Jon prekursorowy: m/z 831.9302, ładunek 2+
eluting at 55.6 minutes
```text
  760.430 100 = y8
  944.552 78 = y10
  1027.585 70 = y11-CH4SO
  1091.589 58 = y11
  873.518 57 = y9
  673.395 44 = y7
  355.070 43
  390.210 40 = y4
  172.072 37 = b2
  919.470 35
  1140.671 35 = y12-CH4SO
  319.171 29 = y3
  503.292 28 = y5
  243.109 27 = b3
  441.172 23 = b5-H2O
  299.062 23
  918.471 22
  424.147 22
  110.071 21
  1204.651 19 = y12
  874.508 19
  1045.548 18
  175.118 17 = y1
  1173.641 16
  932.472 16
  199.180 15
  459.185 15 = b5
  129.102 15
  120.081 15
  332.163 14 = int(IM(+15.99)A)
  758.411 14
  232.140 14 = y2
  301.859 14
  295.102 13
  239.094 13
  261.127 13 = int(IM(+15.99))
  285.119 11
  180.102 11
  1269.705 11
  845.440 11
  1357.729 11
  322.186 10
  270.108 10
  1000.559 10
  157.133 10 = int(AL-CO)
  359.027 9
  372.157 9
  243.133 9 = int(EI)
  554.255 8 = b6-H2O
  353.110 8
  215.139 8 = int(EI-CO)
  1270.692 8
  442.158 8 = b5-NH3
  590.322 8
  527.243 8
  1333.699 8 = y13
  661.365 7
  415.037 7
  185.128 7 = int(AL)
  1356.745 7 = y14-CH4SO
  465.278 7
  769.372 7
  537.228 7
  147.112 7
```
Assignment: GNASEIM(+15.99)ALSGLLASGR (confident, 99%)
Modifications: oxidation on M7; Elemental formula: C68H119N21O25S; Monoisotopic mass: 1661.8407 Da; Share of listed intensity explained: 60%; Backbone bonds with an ion: 14 of 16; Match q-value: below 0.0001; Stretches of unproven order: G1-N2, G11-L12

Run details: Digest: trypsin. The peptide ions were fragmented by HCD; the mass spectrometer was Q Exactive.